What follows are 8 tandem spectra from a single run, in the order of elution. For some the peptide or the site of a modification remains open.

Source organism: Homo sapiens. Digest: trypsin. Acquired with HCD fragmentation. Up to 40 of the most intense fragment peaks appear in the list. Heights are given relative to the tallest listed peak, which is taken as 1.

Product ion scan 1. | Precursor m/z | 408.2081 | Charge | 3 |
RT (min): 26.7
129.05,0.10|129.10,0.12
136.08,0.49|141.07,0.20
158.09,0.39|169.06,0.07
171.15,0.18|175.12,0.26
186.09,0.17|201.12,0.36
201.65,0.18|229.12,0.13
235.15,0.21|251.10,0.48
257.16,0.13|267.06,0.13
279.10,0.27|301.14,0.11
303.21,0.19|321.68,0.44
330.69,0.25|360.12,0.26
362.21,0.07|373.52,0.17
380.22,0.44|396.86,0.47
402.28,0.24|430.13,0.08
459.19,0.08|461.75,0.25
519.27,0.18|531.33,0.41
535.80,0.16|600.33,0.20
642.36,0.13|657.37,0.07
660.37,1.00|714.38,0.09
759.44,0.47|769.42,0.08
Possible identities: {"NADYVQ(deam)EVKR": 0.99}
Interpreted peaks:
mz,ion
136.08,immonium Y
158.09,a2
169.06,b2-17
175.12,y1
186.09,b2
201.12,internal VQ(deam)-28
201.65,y3^2
229.12,internal VQ(deam)
251.10,internal DY-28
257.16,y4-18^2
279.10,internal DY
303.21,y2
321.68,y5-18^2
330.69,y5^2
380.22,y6^2
402.28,y3
461.75,y7^2
519.27,y8^2
531.33,y4
642.36,y5-18
660.37,y5
759.44,y6

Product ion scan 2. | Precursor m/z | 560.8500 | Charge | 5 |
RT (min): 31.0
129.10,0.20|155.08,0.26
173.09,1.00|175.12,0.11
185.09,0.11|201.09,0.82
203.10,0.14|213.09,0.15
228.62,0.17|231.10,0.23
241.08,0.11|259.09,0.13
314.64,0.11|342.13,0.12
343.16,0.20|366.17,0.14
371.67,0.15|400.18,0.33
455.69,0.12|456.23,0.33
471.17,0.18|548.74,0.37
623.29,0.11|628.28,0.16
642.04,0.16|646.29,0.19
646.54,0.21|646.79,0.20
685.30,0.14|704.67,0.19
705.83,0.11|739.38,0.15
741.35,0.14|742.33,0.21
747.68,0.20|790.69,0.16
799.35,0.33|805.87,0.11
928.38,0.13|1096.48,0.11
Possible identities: {"AEETEQ(deam)MIEKEAGKEPAEGGGGDGSHR": 0.45, "AEETEQMIEKEAGKEPAEGGGGDGSHR selected as M+1": 0.45}
Interpreted peaks for the leading candidate:
mz,ion
173.09,a2
175.12,y1
201.09,b2
203.10,internal ET-28
213.09,internal ET-18
228.62,y4^2
231.10,internal ET
241.08,internal EE-18
259.09,internal EE
314.64,y6^2
343.16,y7^2
366.17,y12^3
371.67,y8^2
400.18,y9^2
455.69,y10-18^2
456.23,y4
548.74,y12^2
623.29,y19^3
628.28,y6
685.30,y7
704.67,y21^3
705.83,y15^2
741.35,y16^2
742.33,y8
747.68,y22^3
790.69,y23^3
799.35,y9
805.87,y17^2
928.38,y10
1096.48,y12

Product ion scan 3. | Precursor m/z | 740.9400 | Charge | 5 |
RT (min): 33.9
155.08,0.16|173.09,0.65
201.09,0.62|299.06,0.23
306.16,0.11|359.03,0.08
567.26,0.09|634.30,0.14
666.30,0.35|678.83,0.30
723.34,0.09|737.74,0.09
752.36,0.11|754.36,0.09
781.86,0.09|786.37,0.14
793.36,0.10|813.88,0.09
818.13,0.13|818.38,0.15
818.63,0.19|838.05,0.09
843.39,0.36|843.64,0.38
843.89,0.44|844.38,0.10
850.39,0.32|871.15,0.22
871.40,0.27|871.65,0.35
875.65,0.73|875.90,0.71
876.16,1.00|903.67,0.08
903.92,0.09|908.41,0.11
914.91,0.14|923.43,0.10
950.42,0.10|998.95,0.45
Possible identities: {"AEETEQMIEKEAGKEPAEGGGGDGSHRLGDAQEMR selected as M+1": 0.80, "AEETEQ(deam)MIEKEAGKEPAEGGGGDGSHRLGDAQEMR": 0.10}
Interpreted peaks for the leading candidate:
mz,ion
173.09,a2
201.09,b2
306.16,y2
567.26,y17^3
634.30,y5
666.30,y20^3
678.83,y12^2
793.36,y15^2
843.39,b15-18^2
843.89,b15-18^2 isotope
850.39,y17^2
914.91,y18^2
923.43,y27^3
950.42,y19^2
998.95,y20^2

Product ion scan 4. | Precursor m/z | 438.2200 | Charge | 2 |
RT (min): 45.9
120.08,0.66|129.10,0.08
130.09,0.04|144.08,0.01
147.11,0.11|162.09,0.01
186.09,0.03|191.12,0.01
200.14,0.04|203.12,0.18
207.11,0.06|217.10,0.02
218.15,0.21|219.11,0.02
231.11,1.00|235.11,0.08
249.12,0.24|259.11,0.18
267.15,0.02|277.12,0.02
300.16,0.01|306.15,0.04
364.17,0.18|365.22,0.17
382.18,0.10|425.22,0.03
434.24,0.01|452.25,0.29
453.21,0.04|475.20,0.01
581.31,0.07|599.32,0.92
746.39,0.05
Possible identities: {"(ac)-SFFSFAK": 0.99}
Interpreted peaks:
mz,ion
120.08,immonium F
129.10,y1-18
130.09,y1-17
147.11,y1
191.12,internal FA-28
200.14,y2-18
207.11,internal FS-28
217.10,internal FS-18
218.15,y2
219.11,internal FA
235.11,internal FS
249.12,a2
259.11,b2-18
277.12,b2
300.16,y5^2
306.15,internal SFA
364.17,internal FFS-18
365.22,y3
382.18,internal FFS
434.24,y4-18
452.25,y4
453.21,internal FSFA
581.31,y5-18
599.32,y5
746.39,y6

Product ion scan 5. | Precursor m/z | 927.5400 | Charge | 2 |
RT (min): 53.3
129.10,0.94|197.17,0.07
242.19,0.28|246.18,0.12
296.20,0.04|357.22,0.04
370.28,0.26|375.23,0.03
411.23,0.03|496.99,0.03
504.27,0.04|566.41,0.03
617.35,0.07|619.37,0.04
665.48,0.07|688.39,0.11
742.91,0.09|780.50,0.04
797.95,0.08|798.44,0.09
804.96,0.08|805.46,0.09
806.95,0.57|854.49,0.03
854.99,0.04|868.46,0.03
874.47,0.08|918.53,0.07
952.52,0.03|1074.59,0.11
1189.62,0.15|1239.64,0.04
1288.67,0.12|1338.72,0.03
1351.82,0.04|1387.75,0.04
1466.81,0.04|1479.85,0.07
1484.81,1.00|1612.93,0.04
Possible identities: {"KIKPVVDSLWALEEVK": 0.90}
Interpreted peaks:
mz,ion
129.10,y1-18
242.19,b2
246.18,y2
296.20,internal PVV
357.22,y3-18
370.28,b3
375.23,y3
411.23,internal PVVD
504.27,y4
566.41,b5
617.35,y5
619.37,b11^2
665.48,b6
688.39,y6
742.91,y13^2
780.50,b7
797.95,y14-18^2
798.44,y14-17^2
804.96,b14^2
805.46,b14^2 isotope
806.95,y14^2
854.49,b15^2
854.99,y15-17^2
874.47,y7
918.53,precursor-18^2
1074.59,y9
1189.62,y10
1288.67,y11
1387.75,y12
1466.81,y13-18
1479.85,b13
1484.81,y13
1612.93,y14

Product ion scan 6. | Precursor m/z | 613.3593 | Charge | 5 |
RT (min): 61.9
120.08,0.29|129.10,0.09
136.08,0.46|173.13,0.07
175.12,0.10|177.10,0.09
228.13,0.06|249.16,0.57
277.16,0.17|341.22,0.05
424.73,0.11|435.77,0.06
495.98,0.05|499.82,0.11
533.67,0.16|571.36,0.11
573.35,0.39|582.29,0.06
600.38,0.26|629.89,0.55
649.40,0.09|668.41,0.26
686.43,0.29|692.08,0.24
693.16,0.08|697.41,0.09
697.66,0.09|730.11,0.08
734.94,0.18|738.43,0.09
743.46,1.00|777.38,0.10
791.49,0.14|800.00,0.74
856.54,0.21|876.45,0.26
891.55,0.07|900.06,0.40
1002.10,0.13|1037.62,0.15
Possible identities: {"LYEENKVIAGFSLLNLLFKQGRAGLIR": 0.99}
Interpreted peaks:
mz,ion
120.08,immonium F
136.08,immonium Y
175.12,y1
228.13,internal LN
249.16,a2
277.16,b2
341.22,internal LLN
435.77,y8^2
495.98,y13^3
499.82,y9^2
533.67,y14^3
571.36,y15^3
573.35,y10^2
600.38,y16^3
629.89,y11^2
649.40,y17^3
668.41,y18^3
686.43,y12^2
692.08,y19^3
734.94,y13-17^2
743.46,y13^2
777.38,b6
791.49,y14-17^2
800.00,y14^2
856.54,y15^2
876.45,b7
891.55,y16-17^2
900.06,y16^2
1002.10,y18^2
1037.62,y19^2

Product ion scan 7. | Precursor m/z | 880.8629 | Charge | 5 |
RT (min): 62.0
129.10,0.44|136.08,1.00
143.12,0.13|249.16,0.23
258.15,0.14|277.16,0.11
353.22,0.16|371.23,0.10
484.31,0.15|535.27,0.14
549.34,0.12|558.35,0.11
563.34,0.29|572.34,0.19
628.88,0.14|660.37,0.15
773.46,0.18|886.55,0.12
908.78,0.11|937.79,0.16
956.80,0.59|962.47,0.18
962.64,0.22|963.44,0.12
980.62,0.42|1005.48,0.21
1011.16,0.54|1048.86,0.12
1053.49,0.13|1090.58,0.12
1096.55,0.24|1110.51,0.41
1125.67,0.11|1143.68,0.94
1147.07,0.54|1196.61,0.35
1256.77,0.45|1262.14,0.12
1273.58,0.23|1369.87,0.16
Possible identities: {"GLSLLKPLGTYILYGSSNMVTGETKSFFSFAKSWWQVEK": 0.90}
Interpreted peaks:
mz,ion
129.10,y1-18
136.08,immonium Y
143.12,a2
249.16,internal YI-28
258.15,b3
277.16,internal YI
353.22,b4-18
371.23,b4
484.31,b5
563.34,b11-18^2
572.34,b11^2
628.88,b12^2
908.78,y23^3
937.79,y24^3
956.80,y25^3
962.47,y7
980.62,b10
1011.16,y26^3
1048.86,y27^3
1090.58,y8
1096.55,y18^2
1125.67,b11-18
1143.68,b11
1147.07,y19^2
1196.61,y20^2
1256.77,b12
1262.14,y21^2
1369.87,b13

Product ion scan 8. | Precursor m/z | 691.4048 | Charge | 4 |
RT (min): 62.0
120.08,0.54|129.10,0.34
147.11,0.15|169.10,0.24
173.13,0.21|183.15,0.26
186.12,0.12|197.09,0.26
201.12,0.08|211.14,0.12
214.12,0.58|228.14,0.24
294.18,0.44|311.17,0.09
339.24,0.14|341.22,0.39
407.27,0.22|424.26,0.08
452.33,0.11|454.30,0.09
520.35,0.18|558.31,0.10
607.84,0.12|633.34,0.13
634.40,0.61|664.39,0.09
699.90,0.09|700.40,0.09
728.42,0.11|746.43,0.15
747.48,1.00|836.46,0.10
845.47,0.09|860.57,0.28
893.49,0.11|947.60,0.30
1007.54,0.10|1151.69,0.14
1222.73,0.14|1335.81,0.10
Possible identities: {"VNPIKLYEENKVIAGFSLLNLLFK": 0.99}
Interpreted peaks:
mz,ion
120.08,immonium F
129.10,y1-18
147.11,y1
173.13,internal SL-28
183.15,internal PI-28
186.12,a2
197.09,b2-17
201.12,internal SL
211.14,internal PI
214.12,b2
228.14,internal LN
294.18,y2
311.17,b3
339.24,internal PIK
341.22,internal LLN
407.27,y3
424.26,b4
452.33,internal PIKL
454.30,internal LLNL
520.35,y4
634.40,y5
747.48,y6
860.57,y7
947.60,y8
1151.69,y10
1222.73,y11
1335.81,y12